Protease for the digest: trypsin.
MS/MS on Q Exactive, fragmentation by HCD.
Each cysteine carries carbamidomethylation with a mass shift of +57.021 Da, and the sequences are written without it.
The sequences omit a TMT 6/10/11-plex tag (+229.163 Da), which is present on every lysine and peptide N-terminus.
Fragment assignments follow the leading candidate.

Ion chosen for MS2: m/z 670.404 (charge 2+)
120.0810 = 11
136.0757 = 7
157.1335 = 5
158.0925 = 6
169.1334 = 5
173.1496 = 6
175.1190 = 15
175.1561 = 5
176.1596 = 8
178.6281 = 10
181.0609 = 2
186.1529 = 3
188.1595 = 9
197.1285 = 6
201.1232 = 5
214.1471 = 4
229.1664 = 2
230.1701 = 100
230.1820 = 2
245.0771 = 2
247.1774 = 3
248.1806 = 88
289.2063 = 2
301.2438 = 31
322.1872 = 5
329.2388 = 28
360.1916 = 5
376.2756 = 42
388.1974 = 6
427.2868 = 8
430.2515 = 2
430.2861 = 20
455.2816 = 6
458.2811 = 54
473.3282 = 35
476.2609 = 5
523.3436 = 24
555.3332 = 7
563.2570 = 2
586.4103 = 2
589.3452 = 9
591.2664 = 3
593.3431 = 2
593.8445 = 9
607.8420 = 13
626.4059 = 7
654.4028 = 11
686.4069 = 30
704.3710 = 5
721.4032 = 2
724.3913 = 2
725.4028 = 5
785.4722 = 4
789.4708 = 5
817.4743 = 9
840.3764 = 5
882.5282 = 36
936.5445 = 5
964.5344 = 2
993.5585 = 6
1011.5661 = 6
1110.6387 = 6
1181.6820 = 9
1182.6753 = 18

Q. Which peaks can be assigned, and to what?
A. 120.0810 [imm F], 136.0757 [imm Y], 169.1334 [int(PV-CO)], 197.1285 [int(PV)], 230.1701 [intact tag], 301.2438 [a1+], 329.2388 [b1+], 360.1916 [int(PVY)], 376.2756 [y1+], 430.2861 [a2+], 458.2811 [b2+], 523.3436 [y2+], 555.3332 [b3+], 626.4059 [a4+], 654.4028 [b4+], 686.4069 [y3+], 785.4722 [y4+], 882.5282 [y5+], 936.5445 [a6+], 964.5344 [b6+], 993.5585 [y6-H2O+], 1011.5661 [y6+]

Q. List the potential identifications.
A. VEPVYFK
Confidence in the match: 99%
Competing matches: none close

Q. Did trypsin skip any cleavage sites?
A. None were missed.

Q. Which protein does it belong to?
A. Cytoglobin (CYGB, Q8WWM9), residues 119 to 125.

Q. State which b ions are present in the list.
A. b1, b2, b3, b4 and b6.